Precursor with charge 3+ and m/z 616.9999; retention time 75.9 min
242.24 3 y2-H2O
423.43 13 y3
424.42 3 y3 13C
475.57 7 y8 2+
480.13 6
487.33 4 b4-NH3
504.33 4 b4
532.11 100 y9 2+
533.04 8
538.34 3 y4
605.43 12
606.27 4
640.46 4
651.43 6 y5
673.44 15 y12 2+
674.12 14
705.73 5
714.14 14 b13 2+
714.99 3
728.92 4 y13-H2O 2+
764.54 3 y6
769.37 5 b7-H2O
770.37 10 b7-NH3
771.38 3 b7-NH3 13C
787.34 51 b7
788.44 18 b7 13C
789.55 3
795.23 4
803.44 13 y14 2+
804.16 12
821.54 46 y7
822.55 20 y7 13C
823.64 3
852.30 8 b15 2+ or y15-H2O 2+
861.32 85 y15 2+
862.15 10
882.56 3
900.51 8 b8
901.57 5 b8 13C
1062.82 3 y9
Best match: KDMEPADLKGLIDYIK - 70% / KDMEPADLKGLIDYLK - 30%

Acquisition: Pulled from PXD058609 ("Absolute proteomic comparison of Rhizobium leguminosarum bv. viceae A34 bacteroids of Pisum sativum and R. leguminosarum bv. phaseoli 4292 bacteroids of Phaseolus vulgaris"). Proteins were subjected to digestion with trypsin. Fragmentation by CID; spectra measured on LTQ Orbitrap. Low-resolution MS/MS; allow 0.5 m/z on fragment masses.